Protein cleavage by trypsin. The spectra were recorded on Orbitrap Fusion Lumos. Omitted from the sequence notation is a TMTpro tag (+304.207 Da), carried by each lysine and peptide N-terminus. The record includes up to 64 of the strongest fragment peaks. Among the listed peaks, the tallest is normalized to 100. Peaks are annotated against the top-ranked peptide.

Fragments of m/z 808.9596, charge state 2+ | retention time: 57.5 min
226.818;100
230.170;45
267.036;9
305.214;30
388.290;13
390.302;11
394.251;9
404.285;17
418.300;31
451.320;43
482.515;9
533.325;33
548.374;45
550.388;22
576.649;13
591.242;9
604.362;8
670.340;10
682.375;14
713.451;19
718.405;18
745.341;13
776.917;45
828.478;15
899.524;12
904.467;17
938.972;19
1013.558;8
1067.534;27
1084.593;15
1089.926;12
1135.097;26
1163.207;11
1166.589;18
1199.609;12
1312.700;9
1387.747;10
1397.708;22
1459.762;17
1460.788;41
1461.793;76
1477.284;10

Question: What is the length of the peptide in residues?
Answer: The peptide is 9 residues long.

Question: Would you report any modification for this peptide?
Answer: None.

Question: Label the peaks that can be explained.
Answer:
451.32 → y1 +K
550.39 → y2 +V
713.45 → y3 +Y
828.48 → y4 +D
1013.56 → y6 +NA
1084.59 → y7 +A
418.30 → b1 +I
533.33 → b2 +D
604.36 → b3 +A
718.41 → b4 +N
904.47 → b6 +AD
1067.53 → b7 +Y
390.30 → a1
305.21 → intact tag

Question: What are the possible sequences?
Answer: IDANADYVK (confidence 0.99)

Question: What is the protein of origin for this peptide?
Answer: Uncharacterized protein (Bd2922, Q6MJ61), residues 73 to 81.

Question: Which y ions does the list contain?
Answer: y1, y2, y3, y4, y6 and y7.

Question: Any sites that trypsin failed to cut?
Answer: None present.

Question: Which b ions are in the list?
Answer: b1, b2, b3, b4, b6 and b7.